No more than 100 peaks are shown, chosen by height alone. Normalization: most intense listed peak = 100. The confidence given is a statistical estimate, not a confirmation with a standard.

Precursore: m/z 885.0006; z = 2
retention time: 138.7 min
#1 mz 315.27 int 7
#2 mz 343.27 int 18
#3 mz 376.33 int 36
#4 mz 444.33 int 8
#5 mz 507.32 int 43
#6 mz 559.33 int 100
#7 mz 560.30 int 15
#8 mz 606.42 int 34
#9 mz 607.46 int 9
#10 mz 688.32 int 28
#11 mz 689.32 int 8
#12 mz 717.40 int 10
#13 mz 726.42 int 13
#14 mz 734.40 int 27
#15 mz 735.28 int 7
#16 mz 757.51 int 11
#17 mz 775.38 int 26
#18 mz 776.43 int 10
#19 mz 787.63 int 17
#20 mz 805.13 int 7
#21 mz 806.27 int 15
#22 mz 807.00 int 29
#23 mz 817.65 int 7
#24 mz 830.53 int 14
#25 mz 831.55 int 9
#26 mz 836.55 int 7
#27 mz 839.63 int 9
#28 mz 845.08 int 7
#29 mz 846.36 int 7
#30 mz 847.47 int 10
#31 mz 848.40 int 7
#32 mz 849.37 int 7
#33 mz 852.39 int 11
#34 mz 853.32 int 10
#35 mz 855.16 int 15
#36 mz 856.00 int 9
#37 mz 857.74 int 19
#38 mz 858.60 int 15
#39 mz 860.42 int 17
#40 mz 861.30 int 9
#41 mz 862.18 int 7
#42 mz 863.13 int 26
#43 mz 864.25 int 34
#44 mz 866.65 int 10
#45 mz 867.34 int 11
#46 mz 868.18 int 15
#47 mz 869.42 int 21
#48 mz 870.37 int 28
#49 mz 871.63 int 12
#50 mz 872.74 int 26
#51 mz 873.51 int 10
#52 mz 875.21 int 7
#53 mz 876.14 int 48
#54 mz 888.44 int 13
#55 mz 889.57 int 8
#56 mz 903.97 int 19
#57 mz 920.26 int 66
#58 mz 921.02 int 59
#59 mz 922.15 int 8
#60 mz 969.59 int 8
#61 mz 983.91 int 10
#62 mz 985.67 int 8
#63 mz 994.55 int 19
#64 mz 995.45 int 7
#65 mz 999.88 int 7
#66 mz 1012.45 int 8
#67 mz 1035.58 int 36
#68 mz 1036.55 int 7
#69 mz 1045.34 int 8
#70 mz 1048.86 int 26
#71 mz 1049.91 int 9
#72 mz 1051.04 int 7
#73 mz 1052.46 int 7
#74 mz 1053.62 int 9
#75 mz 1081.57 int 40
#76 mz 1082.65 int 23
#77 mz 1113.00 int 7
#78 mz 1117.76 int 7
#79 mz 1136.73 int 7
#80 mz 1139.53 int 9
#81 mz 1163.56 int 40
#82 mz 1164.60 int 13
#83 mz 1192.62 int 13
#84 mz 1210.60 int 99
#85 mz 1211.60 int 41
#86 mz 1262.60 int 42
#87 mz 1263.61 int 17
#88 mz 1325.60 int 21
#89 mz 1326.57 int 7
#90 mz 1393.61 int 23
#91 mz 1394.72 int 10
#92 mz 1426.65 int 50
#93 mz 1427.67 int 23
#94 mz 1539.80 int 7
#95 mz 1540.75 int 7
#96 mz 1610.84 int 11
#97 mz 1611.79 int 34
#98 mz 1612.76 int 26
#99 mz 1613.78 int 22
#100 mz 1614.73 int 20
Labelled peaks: 376.33: y1 +K(+229.16); 507.32: y2 +M; 606.42: y3 +V; 734.40: y4 +Q; 994.55: y6 +LF; 1081.57: y7 +S; 1210.60: y8 +E; 1325.60: y9 +D; 1426.65: y10 +T; 343.27: b1 +(+229.16)-I; 444.33: b2 +T; 559.33: b3 +D; 688.32: b4 +E; 775.38: b5 +S; 888.44: b6 +L; 1035.58: b7 +F; 1163.56: b8 +Q; 1262.60: b9 +V; 1393.61: b10 +M; 717.40: y4-NH3; 1192.62: y8-H2O; 870.37: b6-H2O; 315.27: a1; 860.42: a6; 876.14: precursor-H2O^2; 560.30: b3 M+1; 607.46: y3 M+1; 689.32: b4 M+1; 735.28: y4 M+1; 776.43: b5 M+1; 889.57: b6 M+1; 995.45: y6 M+1; 1036.55: b7 M+1; 1082.65: y7 M+1; 1164.60: b8 M+1; 1211.60: y8 M+1; 1263.61: b9 M+1; 1326.57: y9 M+1; 1394.72: b10 M+1; 1427.67: y10 M+1
Call: (+229.16)-ITDESLFQVMK(+229.16) 0.99
Monoisotopic mass: 1767.9847 Da
Mass error: +1.1 ppm
Observed mass: 1767.987 Da

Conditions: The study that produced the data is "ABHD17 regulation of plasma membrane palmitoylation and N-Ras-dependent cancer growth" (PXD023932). The origin of the sample is Homo sapiens. The digest was prepared with trypsin. For these spectra the fragmentation method was CID. Fragments were measured at unit resolution, so match them within 0.5 m/z.